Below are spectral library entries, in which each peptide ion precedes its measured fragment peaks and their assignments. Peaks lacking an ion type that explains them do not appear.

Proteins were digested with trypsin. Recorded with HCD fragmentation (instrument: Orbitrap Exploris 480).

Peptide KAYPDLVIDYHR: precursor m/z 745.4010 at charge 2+
136.077 : 164 immonium Y
175.121 : 221 y1
213.087 : 110 internal-PD
345.194 : 210 b3-H2O
346.179 : 166 b3-NH3
363.205 : 375 b3
475.244 : 193 y3
564.306 : 106 y9++
645.833 : 204 y10++
703.351 : 152 y5
802.425 : 119 y6
915.517 : 118 y7
1030.538 : 111 y8
1127.584 : 999 y9
1290.644 : 128 y10
1361.687 : 93 y11
How sure: high

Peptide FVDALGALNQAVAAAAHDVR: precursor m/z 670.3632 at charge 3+
120.081 : 789 immonium F
187.073 : 136 internal-DA
219.150 : 999 a2
242.152 : 118 internal-ALG
243.109 : 93 internal-NQ
247.147 : 273 b2
274.189 : 330 y2
300.156 : 132 internal-DAL
362.173 : 407 b3
389.217 : 102 y3
433.210 : 255 b4
526.280 : 190 y4
597.315 : 237 y5
611.824 : 214 y12++
668.358 : 301 y6
732.395 : 367 y15++
739.396 : 414 y7
788.925 : 131 y16++
810.426 : 882 y8
873.453 : 163 y18-NH3++
881.971 : 150 y18++
909.500 : 509 y9
980.533 : 429 y10
1222.628 : 118 y12
How sure: high